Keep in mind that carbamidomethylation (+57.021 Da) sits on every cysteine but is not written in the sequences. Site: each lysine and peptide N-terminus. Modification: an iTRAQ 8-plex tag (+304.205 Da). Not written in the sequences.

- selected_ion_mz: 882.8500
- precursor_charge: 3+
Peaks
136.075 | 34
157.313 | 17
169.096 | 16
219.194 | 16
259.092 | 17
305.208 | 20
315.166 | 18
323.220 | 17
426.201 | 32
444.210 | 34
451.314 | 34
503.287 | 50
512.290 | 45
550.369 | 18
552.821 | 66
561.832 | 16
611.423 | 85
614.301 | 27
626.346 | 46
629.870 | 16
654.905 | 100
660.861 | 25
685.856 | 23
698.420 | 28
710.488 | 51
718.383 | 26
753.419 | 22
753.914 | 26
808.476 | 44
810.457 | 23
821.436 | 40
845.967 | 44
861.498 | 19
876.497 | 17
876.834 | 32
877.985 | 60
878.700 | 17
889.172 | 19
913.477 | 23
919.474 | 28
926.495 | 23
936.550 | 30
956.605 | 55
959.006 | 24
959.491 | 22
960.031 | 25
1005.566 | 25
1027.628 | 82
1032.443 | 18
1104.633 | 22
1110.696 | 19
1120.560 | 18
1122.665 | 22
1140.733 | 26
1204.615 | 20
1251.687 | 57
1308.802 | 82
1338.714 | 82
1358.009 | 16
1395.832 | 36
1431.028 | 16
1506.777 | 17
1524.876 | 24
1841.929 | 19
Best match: GVTFVQSVESPALAM[Oxidation]VVPLLLR (confidence 90%)
Elemental formula: C114[13C]7H204N29[15N]O33S; Source protein: ABC transporter domain-containing protein (PHATRDRAFT_27838, B7G0T6); Residues: 216-237; Precursor neutral mass: 2645.528 Da
Fragment matches: 169.10 (int(PA)) | 315.17 (int(VQS)) | 444.21 (int(QSVE)) | 611.42 (y5+) | 654.91 (y12++) | 698.42 (y13++) | 710.49 (y6+) | 808.48 (b5+) | 876.83 (precursor-H2O+++) | 936.55 (b6+) | 956.61 (y8+) | 1005.57 (b7-H2O+) | 1027.63 (y9+) | 1104.63 (b8-H2O+) | 1251.69 (b9+) | 1308.80 (y12+) | 1338.71 (b10+) | 1395.83 (y13+) | 1524.88 (y14+)

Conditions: The biological source of the sample is Phaeodactylum tricornutum. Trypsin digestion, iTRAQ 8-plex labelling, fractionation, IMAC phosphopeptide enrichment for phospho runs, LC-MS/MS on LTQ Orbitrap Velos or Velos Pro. Experimental condition: material: cells. Digestion: trypsin. Acquisition instrument: LTQ Orbitrap Velos.